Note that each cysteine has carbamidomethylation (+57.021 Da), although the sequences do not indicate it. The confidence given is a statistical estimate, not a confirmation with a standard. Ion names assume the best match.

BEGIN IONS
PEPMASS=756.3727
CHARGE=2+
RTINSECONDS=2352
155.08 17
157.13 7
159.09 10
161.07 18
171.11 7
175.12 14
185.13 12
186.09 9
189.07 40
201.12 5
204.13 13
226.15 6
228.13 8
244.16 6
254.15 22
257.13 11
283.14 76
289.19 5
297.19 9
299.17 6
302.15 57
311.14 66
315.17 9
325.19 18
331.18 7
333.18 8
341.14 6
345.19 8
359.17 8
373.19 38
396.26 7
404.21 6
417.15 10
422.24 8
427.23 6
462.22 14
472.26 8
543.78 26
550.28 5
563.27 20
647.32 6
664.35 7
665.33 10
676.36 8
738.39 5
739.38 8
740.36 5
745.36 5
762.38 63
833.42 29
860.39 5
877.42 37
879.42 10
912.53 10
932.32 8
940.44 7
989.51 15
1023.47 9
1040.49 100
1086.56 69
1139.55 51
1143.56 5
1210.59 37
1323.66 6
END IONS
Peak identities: 1040.49 is y9 | 302.15 is b3 | 1139.55 is y10 | 189.07 is b2 | 373.19 is b4 | 877.42 is y8 | 1210.59 is y11 | 563.27 is y5 | 161.07 is a2 | 462.22 is y4 | 204.13 is y2 | 185.13 is int. LA | 1023.47 is y9-NH3 | 315.17 is y3-H2O | 472.26 is b5 | 676.36 is y6 | 333.18 is y3 | 345.19 is a4 | 171.11 is int. AV | 157.13 is int. LA-CO | 860.39 is y8-NH3 | 201.12 is int. SL
Possible peptides:
- GMLAVYNSLTEEGK, almost certain
Modified residues: none
Matched intensity: 44%
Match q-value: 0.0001
Observed mass: 1510.731 Da
Order not fixed by the main ion series: G1-M2, N7-S8, G13-K14

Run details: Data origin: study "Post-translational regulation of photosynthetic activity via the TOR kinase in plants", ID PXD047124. Species of origin: Nicotiana benthamiana. Experimental condition: material: leaf; treatment: biotin labelling; time: 2 h; extract: streptavidin enrichment of biotinylated proteins. Digestion of the proteins employed trypsin. These are HCD spectra acquired on Q Exactive.